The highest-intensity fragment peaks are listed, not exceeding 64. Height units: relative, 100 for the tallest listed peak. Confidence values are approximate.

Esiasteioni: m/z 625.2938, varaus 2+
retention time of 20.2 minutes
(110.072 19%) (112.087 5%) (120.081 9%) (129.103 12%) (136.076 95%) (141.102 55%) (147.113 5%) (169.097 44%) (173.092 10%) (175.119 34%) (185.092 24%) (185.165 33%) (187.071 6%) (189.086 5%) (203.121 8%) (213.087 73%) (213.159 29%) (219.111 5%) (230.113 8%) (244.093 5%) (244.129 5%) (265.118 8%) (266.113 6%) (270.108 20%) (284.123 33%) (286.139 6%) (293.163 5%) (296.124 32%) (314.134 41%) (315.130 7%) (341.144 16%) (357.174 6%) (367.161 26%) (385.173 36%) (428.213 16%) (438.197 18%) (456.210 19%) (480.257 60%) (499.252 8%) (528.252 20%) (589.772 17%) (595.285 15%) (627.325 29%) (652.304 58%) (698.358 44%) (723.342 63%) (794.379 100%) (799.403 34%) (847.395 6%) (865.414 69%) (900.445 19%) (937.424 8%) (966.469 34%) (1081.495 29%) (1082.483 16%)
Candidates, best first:
- APDTAAAGDAFSR, probability 0.99
Error: -0.3 ppm
Observed mass: 1248.573 Da
Peak assignments: 175.12 = y_1 | 480.26 = y_4 | 595.29 = y_5 | 652.30 = y_6 | 723.34 = y_7 | 794.38 = y_8 | 865.41 = y_9 | 966.47 = y_10 | 1081.50 = y_11 | 589.77 = y_12(2+) | 169.10 = b_2 | 284.12 = b_3 | 385.17 = b_4 | 456.21 = b_5 | 847.40 = y_9-H2O | 266.11 = b_3-H2O | 367.16 = b_4-H2O | 438.20 = b_5-H2O | 141.10 = a_2 | 357.17 = a_4 | 428.21 = a_5 | 173.09 = internal TA | 185.09 = internal PD-CO | 187.07 = internal DA | 213.09 = internal PD | 219.11 = internal AF | 244.09 = internal AGD | 244.13 = internal TAA | 296.12 = internal PDT-H2O | 314.13 = internal PDT | 315.13 = internal AAGD | 112.09 = immonium R-NH3 | 120.08 = immonium F

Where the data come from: Proteolysis was carried out with trypsin. Spectrometer: Q Exactive.